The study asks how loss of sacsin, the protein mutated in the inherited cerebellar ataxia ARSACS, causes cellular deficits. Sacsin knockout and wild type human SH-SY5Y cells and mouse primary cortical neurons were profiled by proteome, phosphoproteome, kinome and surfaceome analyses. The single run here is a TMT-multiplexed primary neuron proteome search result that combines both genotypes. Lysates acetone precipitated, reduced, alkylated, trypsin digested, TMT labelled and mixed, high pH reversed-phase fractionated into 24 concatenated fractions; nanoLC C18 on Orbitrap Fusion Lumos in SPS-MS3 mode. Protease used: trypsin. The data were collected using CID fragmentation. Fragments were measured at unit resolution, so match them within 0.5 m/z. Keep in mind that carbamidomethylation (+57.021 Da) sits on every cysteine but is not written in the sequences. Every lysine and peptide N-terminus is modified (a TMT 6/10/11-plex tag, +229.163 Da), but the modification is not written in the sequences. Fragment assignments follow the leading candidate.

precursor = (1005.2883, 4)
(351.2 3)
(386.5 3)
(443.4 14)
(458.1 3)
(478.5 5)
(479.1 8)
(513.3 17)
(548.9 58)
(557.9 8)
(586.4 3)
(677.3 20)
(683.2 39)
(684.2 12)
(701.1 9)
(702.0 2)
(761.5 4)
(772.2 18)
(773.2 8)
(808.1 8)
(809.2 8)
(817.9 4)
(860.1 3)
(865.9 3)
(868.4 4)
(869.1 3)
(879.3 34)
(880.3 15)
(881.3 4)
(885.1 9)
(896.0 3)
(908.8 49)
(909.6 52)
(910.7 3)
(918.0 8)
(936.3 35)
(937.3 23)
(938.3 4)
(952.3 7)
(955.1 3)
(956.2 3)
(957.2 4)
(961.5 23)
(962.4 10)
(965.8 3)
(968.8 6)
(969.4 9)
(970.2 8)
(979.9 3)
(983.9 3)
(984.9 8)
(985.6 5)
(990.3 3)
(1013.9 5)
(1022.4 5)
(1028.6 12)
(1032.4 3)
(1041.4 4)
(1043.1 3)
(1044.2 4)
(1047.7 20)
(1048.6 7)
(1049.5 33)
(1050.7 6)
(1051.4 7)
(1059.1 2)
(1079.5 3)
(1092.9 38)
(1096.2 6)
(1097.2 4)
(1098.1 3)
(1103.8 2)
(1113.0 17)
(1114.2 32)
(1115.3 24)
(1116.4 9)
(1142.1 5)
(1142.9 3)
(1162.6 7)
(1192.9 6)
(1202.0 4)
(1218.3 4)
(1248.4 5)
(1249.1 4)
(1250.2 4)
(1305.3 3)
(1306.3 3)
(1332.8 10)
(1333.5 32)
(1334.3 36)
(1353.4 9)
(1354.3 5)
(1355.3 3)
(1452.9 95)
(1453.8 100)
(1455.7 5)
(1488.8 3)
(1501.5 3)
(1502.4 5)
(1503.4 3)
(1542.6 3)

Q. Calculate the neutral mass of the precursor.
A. Neutral mass = 4 × (m/z − 1.00728) = 4017.124 Da.

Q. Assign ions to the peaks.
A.
683.2,y6
879.3,y8
936.3,y9
1049.5,y10
1162.6,y11
969.4,y18++
1092.9,y20++
1142.1,y21++
1249.1,y23++
1333.5,y25++
1452.9,y28++
458.1,b2
701.1,b4
772.2,b5
885.1,b6
443.4,b6++
1114.2,b9
1353.4,b12
677.3,b12++
961.5,b18++
684.2,y6 isotope
702.0,b4 isotope
773.2,b5 isotope
880.3,y8 isotope
937.3,y9 isotope
1050.7,y10 isotope
1115.3,b9 isotope
1354.3,b12 isotope

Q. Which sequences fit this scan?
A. EVQDALASAPAAPALTVSCPTFGDWALLGPVPGLQLR
Match confidence: very high

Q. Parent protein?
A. Microtubule-associated protein 1S (Map1s, Q8C052), residues 151 to 187.

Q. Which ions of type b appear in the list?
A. b2, b4, b5, b6, b9, b12 and b18.